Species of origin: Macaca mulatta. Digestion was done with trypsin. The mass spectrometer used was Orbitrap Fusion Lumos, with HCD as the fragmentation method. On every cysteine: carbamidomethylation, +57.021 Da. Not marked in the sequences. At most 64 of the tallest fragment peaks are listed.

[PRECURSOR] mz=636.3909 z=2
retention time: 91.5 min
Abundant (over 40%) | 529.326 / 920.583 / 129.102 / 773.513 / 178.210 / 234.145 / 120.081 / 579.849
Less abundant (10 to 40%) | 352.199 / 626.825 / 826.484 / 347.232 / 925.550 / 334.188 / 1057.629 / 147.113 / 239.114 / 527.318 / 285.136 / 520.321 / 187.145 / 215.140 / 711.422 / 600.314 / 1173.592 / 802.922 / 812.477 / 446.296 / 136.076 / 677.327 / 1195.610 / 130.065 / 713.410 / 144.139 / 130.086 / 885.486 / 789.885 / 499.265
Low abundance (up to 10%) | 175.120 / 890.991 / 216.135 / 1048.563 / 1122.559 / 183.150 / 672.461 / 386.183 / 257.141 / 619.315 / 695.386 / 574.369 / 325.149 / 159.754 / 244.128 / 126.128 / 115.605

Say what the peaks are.
120.081 [imm F], 129.102 [y1-H2O], 130.086 [y1-NH3], 147.113 [y1], 187.145 [a2], 215.140 [b2], 216.135 [y2-H2O], 234.145 [y2], 239.114 [int TH], 257.141 [int HF-CO], 285.136 [int HF], 334.188 [b3-H2O], 347.232 [y3], 352.199 [b3], 386.183 [int THF], 446.296 [y4], 499.265 [b4], 520.321 [y9-H2O++], 529.326 [y9++], 579.849 [y10++], 600.314 [b5], 672.461 [y6], 695.386 [b6-H2O], 713.410 [b6], 773.513 [y7], 826.484 [b7], 920.583 [y8], 925.550 [b8], 1057.629 [y9]

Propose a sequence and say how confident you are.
{"ITHFTILVLSK": "99%"}

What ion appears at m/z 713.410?
m/z 713.410 is b6: the first 6 residues (ITHFTI), charge 1+.